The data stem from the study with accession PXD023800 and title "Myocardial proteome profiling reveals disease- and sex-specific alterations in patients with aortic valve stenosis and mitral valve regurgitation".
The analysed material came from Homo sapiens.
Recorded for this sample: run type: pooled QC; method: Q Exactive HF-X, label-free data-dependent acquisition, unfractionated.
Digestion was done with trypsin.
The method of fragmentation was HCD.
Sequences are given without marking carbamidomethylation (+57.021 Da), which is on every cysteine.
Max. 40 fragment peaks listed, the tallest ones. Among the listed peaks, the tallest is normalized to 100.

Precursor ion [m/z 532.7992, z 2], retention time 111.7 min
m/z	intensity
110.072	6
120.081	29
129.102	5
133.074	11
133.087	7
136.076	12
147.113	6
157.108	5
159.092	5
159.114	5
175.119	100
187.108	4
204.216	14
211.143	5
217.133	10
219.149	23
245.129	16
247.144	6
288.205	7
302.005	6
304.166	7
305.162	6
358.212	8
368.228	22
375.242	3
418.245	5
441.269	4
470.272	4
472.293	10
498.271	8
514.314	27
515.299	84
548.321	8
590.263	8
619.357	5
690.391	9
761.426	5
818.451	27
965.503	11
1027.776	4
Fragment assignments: 175.12 -> y1; 120.08 -> Imm-F; 818.45 -> y8; 219.15 -> a2; 136.08 -> Imm-Y; 965.50 -> y9; 690.39 -> y6; 548.32 -> y4; 304.17 -> b3; 288.21 -> y2; 247.14 -> b2; 619.36 -> y5; 157.11 -> y1-H2O; 761.43 -> y7
Rank 1: VFGAAAPYLR
Match confidence: 0.99
Other contenders: none close
Molecular formula: C51H77N13O12
Calculated monoisotopic mass: 1063.5815 Da
Error: +2.2 ppm
Intensity explained: 47%
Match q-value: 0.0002
Protein match: Myosin-7 (MYH7, P12883)
Residues: 8-17